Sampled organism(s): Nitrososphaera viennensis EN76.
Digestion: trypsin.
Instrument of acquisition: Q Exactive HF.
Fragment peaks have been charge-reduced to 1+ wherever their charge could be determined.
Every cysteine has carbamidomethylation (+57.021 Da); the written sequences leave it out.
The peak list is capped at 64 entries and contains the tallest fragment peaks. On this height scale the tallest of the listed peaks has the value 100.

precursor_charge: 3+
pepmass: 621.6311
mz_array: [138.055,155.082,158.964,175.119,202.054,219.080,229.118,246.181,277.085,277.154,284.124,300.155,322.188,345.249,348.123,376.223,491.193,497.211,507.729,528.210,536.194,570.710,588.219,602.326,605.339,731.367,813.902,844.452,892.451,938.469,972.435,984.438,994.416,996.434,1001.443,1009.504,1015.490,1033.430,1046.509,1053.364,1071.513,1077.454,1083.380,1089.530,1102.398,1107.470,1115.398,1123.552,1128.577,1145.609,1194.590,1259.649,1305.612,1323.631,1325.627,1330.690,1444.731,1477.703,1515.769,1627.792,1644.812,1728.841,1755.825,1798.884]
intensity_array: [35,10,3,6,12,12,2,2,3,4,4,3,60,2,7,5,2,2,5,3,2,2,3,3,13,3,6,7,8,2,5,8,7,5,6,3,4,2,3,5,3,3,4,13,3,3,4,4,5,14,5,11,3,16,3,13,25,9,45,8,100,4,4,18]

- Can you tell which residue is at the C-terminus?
  Arginine, written R.

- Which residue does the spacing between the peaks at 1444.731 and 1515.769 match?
  Here the gap is 71.038, a match for alanine (A) with its residue mass of 71.037.

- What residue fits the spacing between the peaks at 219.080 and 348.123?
  With a residue mass of 129.043, glutamate (E) matches the gap of 129.043.

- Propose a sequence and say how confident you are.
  {"AM(+15.99)EANANPRPVGTTDFR": 0.99}

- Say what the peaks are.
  [(175.119, "y1"), (322.188, "y2"), (892.451, "y8"), (1145.609, "y10"), (1259.649, "y11"), (1330.690, "y12"), (1444.731, "y13"), (1515.769, "y14"), (1644.812, "y15"), (219.080, "b2"), (348.123, "b3"), (1325.627, "b13"), (1128.577, "y10-NH3"), (1627.792, "y15-NH3"), (813.902, "y15-H2O 2+"), (155.082, "b2-CH4SO"), (284.124, "b3-CH4SO"), (1477.703, "b15-CH4SO"), (277.085, "int(M(+15.99)E)")]

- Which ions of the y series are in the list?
  y1, y2, y8, y10, y11, y12, y13, y14 and y15.

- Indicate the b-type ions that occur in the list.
  b2, b3 and b13.